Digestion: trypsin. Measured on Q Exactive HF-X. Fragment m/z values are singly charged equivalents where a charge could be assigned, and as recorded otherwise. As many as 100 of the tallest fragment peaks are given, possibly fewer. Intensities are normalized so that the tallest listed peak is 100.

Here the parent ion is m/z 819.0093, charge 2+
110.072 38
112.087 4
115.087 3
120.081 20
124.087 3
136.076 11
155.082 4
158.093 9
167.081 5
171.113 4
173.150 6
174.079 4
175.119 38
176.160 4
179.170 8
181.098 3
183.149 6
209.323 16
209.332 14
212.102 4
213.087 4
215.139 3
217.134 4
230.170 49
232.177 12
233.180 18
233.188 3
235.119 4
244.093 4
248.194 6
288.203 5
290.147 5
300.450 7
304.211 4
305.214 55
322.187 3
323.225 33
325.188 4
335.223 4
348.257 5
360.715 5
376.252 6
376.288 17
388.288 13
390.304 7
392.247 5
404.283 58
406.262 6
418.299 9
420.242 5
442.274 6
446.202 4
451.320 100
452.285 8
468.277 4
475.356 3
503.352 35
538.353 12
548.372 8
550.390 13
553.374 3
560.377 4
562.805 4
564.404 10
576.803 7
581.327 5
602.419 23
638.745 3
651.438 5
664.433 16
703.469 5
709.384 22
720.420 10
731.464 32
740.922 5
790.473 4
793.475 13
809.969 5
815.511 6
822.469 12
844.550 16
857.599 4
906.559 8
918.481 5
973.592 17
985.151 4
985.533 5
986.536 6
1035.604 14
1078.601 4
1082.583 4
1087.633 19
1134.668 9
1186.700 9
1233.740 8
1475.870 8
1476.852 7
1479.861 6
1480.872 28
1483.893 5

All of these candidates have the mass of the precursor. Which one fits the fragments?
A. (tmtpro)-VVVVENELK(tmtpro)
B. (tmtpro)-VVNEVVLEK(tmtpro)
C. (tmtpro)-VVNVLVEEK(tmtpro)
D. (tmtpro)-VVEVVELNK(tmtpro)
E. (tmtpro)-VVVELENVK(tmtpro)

Candidate E: (tmtpro)-VVVELENVK(tmtpro). Count of matched b and y ions: 9 for A, 6 for B, 6 for C, 8 for D and 16 for E.

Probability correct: 99%
Fragment ions:
intact tag 305.214
a1 376.288
b1 404.283
y1 451.320
a2 475.356
b2 503.352
y2 550.390
b3 602.419
y3 664.433
a4 703.469
b4 731.464
y4 793.475
b5 844.550
y5 906.559
b6 973.592
y6 1035.604
b7 1087.633
y7 1134.668
b8 1186.700
y8 1233.740